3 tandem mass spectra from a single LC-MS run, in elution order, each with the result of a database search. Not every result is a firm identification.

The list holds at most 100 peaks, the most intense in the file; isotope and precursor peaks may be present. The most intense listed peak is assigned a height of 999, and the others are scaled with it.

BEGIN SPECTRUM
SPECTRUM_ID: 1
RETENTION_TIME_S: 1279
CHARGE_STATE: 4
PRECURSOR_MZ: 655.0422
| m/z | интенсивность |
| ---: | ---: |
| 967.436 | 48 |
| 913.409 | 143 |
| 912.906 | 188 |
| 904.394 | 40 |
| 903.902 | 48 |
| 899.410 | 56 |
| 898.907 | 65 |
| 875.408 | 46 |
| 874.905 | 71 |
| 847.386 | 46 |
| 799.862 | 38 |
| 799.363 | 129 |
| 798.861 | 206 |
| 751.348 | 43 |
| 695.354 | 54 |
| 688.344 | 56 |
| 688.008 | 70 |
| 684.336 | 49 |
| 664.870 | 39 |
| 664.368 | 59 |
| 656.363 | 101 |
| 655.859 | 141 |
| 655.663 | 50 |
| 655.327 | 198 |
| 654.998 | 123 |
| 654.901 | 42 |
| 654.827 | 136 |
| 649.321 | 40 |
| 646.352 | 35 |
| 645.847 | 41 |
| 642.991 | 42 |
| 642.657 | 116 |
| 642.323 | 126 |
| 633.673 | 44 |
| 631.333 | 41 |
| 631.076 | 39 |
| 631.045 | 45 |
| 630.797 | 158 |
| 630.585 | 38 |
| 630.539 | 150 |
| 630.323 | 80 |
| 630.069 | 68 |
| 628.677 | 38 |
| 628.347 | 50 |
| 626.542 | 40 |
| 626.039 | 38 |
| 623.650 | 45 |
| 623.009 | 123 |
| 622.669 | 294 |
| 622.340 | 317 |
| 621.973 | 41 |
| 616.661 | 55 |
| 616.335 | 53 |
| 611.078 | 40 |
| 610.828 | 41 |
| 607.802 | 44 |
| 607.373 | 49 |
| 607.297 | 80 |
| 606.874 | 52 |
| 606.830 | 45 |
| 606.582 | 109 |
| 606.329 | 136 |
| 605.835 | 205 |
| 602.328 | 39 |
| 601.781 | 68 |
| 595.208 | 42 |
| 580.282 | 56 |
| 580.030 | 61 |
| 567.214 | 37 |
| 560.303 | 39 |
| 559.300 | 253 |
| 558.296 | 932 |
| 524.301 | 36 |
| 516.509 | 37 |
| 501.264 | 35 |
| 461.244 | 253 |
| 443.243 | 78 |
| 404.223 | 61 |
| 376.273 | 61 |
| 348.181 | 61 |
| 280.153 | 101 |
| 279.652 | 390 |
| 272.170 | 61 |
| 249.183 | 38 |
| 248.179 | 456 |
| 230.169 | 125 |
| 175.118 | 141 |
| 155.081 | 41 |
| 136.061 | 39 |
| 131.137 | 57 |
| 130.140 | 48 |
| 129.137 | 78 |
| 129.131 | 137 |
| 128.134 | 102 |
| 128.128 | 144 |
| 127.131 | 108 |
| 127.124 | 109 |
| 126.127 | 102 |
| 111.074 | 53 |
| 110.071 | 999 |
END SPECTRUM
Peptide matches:
  (+229.16)-DSGSEHGGFAT(+79.97)GPGAGPMHPGAASR (doubtful, 35%)
  (+229.16)-DSGS(+79.97)EHGGFATGPGAGPMHPGAASR (doubtful, 30%)
  (+229.16)-DS(+79.97)GSEHGGFATGPGAGPMHPGAASR (doubtful, 20%)
The fragments leave the site open.
Explained peaks, assuming the first: 175.118 is y1 +R, 404.223 is y4 +AAS, 461.244 is y5 +G, 558.296 is y6 +P, 279.652 is y6²⁺, 695.354 is y7 +H, 348.181 is y7²⁺, 798.861 is b16-H3PO4²⁺, 847.386 is b17-H3PO4²⁺, 912.906 is b18-H3PO4²⁺, 630.539 is precursor-H3PO4⁴⁺, 155.081 is int(GP), 110.071 is imm(H), 230.169 is cleaved tag, 126.127 is tag reporter, 127.124 is tag reporter, 127.131 is tag reporter, 128.128 is tag reporter, 128.134 is tag reporter, 129.131 is tag reporter, 129.137 is tag reporter, 130.140 is tag reporter, 131.137 is tag reporter, 111.074 is imm(H) iso1, 280.153 is y6²⁺ iso1, 559.300 is y6 iso1, 560.303 is y6 iso2, 799.363 is b16-H3PO4²⁺ iso1, 799.862 is b16-H3PO4²⁺ iso2, 913.409 is b18-H3PO4²⁺ iso1

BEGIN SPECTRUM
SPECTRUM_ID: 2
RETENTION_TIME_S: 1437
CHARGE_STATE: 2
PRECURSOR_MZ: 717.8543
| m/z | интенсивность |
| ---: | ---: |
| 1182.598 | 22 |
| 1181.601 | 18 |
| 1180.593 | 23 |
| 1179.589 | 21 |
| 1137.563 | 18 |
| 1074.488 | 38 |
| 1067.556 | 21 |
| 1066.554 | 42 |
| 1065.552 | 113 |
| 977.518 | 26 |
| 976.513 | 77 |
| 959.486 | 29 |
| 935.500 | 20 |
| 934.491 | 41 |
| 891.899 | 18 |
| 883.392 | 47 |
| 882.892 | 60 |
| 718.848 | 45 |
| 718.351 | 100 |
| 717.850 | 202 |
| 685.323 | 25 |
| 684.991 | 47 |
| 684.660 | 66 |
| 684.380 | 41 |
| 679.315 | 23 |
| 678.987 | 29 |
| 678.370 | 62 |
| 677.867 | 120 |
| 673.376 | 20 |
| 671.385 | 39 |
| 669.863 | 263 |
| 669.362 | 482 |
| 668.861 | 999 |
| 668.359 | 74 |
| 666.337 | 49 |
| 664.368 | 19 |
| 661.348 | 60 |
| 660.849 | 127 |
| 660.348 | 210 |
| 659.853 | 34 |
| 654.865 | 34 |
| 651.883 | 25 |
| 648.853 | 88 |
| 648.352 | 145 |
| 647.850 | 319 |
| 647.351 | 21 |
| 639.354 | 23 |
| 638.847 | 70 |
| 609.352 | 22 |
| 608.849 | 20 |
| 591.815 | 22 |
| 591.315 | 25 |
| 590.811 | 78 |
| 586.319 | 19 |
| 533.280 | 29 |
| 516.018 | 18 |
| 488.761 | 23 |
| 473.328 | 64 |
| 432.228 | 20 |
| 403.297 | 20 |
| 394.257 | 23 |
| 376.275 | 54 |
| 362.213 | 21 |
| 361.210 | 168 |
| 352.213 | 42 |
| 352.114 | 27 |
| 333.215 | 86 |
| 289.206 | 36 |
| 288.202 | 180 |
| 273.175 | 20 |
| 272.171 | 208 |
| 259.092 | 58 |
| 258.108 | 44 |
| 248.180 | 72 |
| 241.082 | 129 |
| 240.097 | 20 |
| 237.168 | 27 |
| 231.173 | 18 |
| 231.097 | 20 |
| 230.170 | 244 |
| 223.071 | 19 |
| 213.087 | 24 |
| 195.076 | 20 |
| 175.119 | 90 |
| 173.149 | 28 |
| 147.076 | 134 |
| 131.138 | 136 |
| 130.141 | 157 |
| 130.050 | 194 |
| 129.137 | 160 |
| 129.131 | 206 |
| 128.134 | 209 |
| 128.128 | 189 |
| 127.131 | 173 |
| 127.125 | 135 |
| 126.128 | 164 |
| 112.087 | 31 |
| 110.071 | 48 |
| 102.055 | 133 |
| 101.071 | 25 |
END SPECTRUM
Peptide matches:
  (+229.16)-MPGRPPMS(+79.97)PR (fairly confident, 95%)
Mods: a TMT 6/10/11-plex tag on the N-terminus and phosphorylation on S8 | Monoisotopic mass: 1433.6876 Da | Precursor error: +4.5 ppm
Explained peaks: 175.119 is y1 +R, 272.171 is y2 +P, 1074.488 is y9, 361.210 is b1 +(+229.16)-M, 671.385 is b4 +PGR, 666.337 is y6-H3PO4, 976.513 is y9-H3PO4, 488.761 is y9-H3PO4²⁺, 1065.552 is b8-H3PO4, 533.280 is b8-H3PO4²⁺, 333.215 is a1, 668.861 is precursor-H3PO4²⁺, 717.850 is precursor²⁺, 112.087 is imm(R-NH3), 230.170 is cleaved tag, 126.128 is tag reporter, 127.125 is tag reporter, 127.131 is tag reporter, 128.128 is tag reporter, 128.134 is tag reporter, 129.131 is tag reporter, 129.137 is tag reporter, 130.141 is tag reporter, 131.138 is tag reporter, 231.173 is cleaved tag iso1, 273.175 is y2 iso1, 362.213 is b1 iso1, 669.362 is precursor-H3PO4²⁺ iso1, 669.863 is precursor-H3PO4²⁺ iso2, 718.351 is precursor²⁺ iso1, 718.848 is precursor²⁺ iso2, 977.518 is y9-H3PO4 iso1, 1066.554 is b8-H3PO4 iso1, 1067.556 is b8-H3PO4 iso2

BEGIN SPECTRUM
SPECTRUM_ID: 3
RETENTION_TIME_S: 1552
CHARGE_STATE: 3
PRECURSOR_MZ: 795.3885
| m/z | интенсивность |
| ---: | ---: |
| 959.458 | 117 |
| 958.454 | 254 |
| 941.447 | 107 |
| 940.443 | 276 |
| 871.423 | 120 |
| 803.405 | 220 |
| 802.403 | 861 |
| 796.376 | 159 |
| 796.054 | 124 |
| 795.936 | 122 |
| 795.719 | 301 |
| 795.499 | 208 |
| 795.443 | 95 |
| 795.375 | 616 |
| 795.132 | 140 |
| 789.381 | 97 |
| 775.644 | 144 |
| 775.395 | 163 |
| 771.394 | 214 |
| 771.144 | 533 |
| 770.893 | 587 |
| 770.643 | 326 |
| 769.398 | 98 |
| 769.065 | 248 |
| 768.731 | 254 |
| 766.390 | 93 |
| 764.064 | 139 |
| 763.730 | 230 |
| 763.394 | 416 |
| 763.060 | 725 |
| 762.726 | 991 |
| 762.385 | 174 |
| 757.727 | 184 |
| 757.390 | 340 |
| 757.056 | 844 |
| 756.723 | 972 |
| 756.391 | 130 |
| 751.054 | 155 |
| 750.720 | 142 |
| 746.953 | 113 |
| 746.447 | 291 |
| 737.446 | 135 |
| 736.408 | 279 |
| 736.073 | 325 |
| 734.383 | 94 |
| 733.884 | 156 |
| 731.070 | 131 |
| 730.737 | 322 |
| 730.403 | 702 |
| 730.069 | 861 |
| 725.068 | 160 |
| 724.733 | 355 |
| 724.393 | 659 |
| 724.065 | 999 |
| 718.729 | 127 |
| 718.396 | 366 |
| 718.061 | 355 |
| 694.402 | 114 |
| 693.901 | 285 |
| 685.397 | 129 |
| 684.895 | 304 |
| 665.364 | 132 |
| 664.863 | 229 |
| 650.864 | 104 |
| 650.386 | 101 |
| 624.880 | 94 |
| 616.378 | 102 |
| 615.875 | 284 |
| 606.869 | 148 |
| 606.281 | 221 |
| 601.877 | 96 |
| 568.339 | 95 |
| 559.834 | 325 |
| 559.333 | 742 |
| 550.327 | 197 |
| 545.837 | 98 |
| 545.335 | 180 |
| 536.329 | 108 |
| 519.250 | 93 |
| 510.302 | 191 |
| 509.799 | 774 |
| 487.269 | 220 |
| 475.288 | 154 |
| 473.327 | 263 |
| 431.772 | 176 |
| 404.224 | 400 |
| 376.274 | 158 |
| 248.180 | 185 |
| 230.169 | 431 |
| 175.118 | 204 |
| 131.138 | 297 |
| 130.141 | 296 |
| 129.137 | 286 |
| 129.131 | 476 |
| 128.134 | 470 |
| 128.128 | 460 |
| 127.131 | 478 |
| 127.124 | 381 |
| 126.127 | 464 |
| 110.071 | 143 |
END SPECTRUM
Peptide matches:
  (+229.16)-K(+229.16)SSTSS(+79.97)VISS(+79.97)PVSDQTR (fairly confident, 95%)
Mods: a TMT 6/10/11-plex tag on the N-terminus, a TMT 6/10/11-plex tag on K1, phosphorylation on S6 and phosphorylation on S10 | Monoisotopic mass: 2383.1439 Da | Precursor error: -0.1 ppm
Explained peaks: 175.118 is y1 +R, 404.224 is y3 +QT, 519.250 is y4 +D, 606.281 is y5 +S, 802.403 is y7 +PV, 431.772 is b4²⁺, 475.288 is b5²⁺ +S, 664.863 is b8²⁺ +S(+79.97)VI, 871.423 is y8-H3PO4, 958.454 is y9-H3PO4, 509.799 is b6-H3PO4²⁺, 559.333 is b7-H3PO4²⁺, 615.875 is b8-H3PO4²⁺, 762.726 is precursor-H3PO4³⁺, 789.381 is precursor-H2O³⁺, 230.169 is cleaved tag, 126.127 is tag reporter, 127.124 is tag reporter, 127.131 is tag reporter, 128.128 is tag reporter, 128.134 is tag reporter, 129.131 is tag reporter, 129.137 is tag reporter, 130.141 is tag reporter, 131.138 is tag reporter, 510.302 is b6-H3PO4²⁺ iso1, 559.834 is b7-H3PO4²⁺ iso1, 616.378 is b8-H3PO4²⁺ iso1, 665.364 is b8²⁺ iso1, 763.060 is precursor-H3PO4³⁺ iso1, 763.394 is precursor-H3PO4³⁺ iso2, 763.730 is precursor-H3PO4³⁺ iso3, 803.405 is y7 iso1, 959.458 is y9-H3PO4 iso1

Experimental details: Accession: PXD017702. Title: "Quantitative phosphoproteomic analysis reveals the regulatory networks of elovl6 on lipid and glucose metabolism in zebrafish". The biological material was derived from Danio rerio. Experimental condition: material: liver; extract: IMAC phosphopeptide enrichment; tmt mix: wild type and elovl6 knockout livers. Peptides were generated by digestion with trypsin. Data were collected with HCD fragmentation on Q Exactive Plus.